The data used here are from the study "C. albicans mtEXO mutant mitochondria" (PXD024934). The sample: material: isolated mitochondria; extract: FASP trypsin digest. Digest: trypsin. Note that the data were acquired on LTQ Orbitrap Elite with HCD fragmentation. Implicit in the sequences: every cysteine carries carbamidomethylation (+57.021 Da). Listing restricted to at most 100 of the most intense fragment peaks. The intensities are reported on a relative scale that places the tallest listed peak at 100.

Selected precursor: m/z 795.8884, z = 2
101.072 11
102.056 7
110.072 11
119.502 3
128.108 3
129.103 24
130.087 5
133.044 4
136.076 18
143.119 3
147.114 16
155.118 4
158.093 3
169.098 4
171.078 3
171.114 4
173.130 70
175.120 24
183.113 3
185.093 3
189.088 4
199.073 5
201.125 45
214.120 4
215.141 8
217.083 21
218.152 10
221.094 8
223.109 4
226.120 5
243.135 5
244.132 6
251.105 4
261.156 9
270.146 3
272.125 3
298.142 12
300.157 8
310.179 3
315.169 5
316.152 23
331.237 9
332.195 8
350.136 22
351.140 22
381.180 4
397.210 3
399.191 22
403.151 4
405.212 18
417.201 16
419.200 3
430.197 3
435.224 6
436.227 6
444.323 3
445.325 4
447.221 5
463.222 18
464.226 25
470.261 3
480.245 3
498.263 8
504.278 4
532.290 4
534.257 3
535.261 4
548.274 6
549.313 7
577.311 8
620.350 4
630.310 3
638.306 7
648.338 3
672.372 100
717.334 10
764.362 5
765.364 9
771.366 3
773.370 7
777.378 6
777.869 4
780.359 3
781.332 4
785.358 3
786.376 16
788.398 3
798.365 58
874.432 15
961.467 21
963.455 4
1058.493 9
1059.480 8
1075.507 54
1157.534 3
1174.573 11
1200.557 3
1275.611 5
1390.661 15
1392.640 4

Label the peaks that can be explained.
102.056 → immonium E
143.119 → int. AV-CO
158.093 → y1-NH3
169.098 → int. PA
171.114 → int. AV
173.130 → a2
175.120 → y1
183.113 → b2-H2O
189.088 → int. DT-CO
199.073 → int. DT-H2O
201.125 → b2
214.120 → int. VN
217.083 → int. DT
298.142 → b3-H2O
315.169 → int. TVN
316.152 → b3
399.191 → b4-H2O
405.212 → y3
417.201 → b4
430.197 → int. DTVN
498.263 → b5-H2O
504.278 → y4
630.310 → b6
672.372 → y6
786.376 → b8-H2O
874.432 → y8
961.467 → y9
1058.493 → y10-NH3
1075.507 → y10
1157.534 → y11-NH3
1174.573 → y11
1275.611 → y12
1390.661 → y13

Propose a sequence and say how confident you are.
TVDTVNSSDPAVTER (confident)

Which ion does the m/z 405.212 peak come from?
That peak, m/z 405.212, is y3: the last 3 residues (TER), charge 1+.

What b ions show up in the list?
b2, b3, b4 and b6.

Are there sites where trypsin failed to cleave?
None present.

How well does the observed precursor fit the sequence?
Expected m/z 795.8839; deviation +5.6 ppm.